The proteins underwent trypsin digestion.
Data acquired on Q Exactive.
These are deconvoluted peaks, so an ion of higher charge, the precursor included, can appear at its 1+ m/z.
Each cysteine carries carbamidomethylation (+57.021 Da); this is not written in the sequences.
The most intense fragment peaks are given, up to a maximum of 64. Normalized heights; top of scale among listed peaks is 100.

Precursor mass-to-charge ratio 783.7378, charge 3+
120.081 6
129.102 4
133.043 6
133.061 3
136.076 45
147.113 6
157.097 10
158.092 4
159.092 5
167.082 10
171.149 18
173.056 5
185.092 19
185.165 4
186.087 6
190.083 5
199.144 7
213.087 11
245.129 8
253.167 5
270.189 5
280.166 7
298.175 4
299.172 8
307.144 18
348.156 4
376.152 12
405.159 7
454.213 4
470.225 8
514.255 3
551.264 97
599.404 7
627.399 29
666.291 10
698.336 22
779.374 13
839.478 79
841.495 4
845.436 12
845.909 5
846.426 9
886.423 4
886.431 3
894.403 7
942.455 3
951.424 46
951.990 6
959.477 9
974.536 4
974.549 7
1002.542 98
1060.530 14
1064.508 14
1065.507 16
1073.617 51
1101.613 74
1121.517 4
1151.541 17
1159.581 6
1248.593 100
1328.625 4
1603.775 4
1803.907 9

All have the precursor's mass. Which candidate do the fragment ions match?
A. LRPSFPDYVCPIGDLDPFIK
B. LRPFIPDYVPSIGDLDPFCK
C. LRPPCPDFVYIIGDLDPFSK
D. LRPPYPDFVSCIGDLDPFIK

Answer B: LRPFIPDYVPSIGDLDPFCK.

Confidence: 0.99
Peak assignments: 120.081 (immonium F), 129.102 (y1-H2O), 133.043 (immonium C(cam)), 136.076 (immonium Y), 147.113 (y1), 157.097 (internal PS-CO), 167.082 (internal PS-H2O), 173.056 (internal GD), 185.092 (internal PS), 213.087 (internal PD), 245.129 (internal PF), 253.167 (b2-NH3), 270.189 (b2), 280.166 (internal PSI-H2O), 298.175 (internal PSI), 307.144 (y2), 376.152 (internal PDY), 405.159 (internal PFC), 454.213 (y3), 470.225 (internal PSIGD), 551.264 (y4), 599.404 (a5), 627.399 (b5), 666.291 (y5), 779.374 (y6), 839.478 (b7), 894.403 (y7), 951.424 (y8), 974.549 (a8), 1002.542 (b8), 1064.508 (y9), 1065.507 (y9 iso1), 1073.617 (a9), 1101.613 (b9), 1151.541 (y10), 1248.593 (y11)